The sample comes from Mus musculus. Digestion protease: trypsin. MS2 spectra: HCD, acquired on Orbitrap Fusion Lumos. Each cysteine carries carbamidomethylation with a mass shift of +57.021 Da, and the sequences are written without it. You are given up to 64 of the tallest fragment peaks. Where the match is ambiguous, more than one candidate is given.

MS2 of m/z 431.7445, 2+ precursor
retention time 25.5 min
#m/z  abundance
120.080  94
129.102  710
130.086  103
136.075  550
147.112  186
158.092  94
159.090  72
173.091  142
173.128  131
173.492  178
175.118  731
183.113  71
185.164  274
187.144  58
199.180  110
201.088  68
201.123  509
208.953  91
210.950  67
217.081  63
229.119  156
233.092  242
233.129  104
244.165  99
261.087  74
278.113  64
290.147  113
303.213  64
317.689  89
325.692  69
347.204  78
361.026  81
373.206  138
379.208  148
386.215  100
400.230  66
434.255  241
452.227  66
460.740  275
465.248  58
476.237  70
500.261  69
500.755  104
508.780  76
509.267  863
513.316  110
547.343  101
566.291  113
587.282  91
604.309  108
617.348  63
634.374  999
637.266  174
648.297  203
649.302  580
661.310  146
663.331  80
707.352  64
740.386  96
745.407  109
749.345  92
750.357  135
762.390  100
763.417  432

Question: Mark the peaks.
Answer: 158.092 is y1-17; 175.118 is y1; 201.123 is a2; 229.119 is b2; 303.213 is y2; 317.689 is y5^2+; 373.206 is y6-18^2+; 434.255 is y3; 547.343 is y4; 617.348 is y5-17; 634.374 is y5; 745.407 is y6-18; 763.417 is y6

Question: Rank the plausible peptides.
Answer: VESIMKR
P(correct): 0.99